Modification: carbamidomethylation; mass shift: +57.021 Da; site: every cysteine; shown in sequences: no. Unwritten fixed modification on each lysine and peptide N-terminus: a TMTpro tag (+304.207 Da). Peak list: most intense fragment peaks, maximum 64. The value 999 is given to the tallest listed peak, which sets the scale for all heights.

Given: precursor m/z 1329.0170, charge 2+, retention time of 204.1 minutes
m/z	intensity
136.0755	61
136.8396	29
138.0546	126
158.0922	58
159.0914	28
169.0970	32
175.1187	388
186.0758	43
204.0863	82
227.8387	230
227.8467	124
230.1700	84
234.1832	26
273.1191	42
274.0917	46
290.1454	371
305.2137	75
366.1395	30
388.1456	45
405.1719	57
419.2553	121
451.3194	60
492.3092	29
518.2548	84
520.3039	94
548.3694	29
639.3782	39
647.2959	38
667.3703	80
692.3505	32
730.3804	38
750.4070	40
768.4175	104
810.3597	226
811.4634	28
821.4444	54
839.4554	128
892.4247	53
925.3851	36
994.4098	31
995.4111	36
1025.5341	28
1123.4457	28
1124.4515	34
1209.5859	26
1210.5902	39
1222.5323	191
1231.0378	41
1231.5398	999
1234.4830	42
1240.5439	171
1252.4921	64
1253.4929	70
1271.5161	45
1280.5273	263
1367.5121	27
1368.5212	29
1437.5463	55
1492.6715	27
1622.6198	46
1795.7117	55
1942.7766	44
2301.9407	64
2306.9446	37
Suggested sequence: NTFTAWS[Phospho]DEES[Phospho]DYEIDDR - confident
PTMs: phosphorylation on S7 and phosphorylation on S11
Elemental formula: C101[13C]7H156N24[15N]2O48P2
Theoretical neutral mass: 2656.0216 Da
Mass error: -0.8 ppm
Backbone bonds with an ion: 13 of 17
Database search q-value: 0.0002
From protein: La-related protein 1 (LARP1, Q6PKG0)
Protein's organism: Homo sapiens
Observed mass: 2656.019 Da
Order not fixed by the main ion series: S7-S11
Labelled peaks:
136.0755	61	Y immonium
136.8396	29	unassigned
138.0546	126	unassigned
158.0922	58	y1-NH3
159.0914	28	W immonium
169.0970	32	unassigned
175.1187	388	y1
186.0758	43	unassigned
204.0863	82	unassigned
227.8387	230	unassigned
227.8467	124	unassigned
230.1700	84	unassigned
234.1832	26	unassigned
273.1191	42	y2-NH3
274.0917	46	unassigned
290.1454	371	y2
305.2137	75	whole tag
366.1395	30	unassigned
388.1456	45	y3-NH3
405.1719	57	y3
419.2553	121	b1
451.3194	60	unassigned
492.3092	29	a2
518.2548	84	y4
520.3039	94	b2
548.3694	29	unassigned
639.3782	39	a3
647.2959	38	y5
667.3703	80	b3
692.3505	32	unassigned
730.3804	38	unassigned
750.4070	40	b4-H2O
768.4175	104	b4
810.3597	226	y6
811.4634	28	a5
821.4444	54	b5-H2O
839.4554	128	b5
892.4247	53	unassigned
925.3851	36	y7
994.4098	31	y8-H3PO4
995.4111	36	y8-H3PO4 13C
1025.5341	28	b6
1123.4457	28	y9-H3PO4
1124.4515	34	y9-H3PO4 13C
1209.5859	26	b8-H3PO4
1210.5902	39	unassigned
1222.5323	191	unassigned
1231.0378	41	unassigned
1231.5398	999	unassigned
1234.4830	42	unassigned
1240.5439	171	unassigned
1252.4921	64	y10-H3PO4
1253.4929	70	y10-H3PO4 13C
1271.5161	45	unassigned
1280.5273	263	unassigned
1367.5121	27	y11-H3PO4
1368.5212	29	y11-H3PO4 13C
1437.5463	55	unassigned
1492.6715	27	unassigned
1622.6198	46	unassigned
1795.7117	55	unassigned
1942.7766	44	unassigned
2301.9407	64	unassigned
2306.9446	37	unassigned

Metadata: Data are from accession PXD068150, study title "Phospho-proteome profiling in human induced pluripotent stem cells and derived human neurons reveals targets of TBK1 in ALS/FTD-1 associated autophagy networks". Organism(s): Homo sapiens. Digested with trypsin. MS/MS fragmentation: HCD.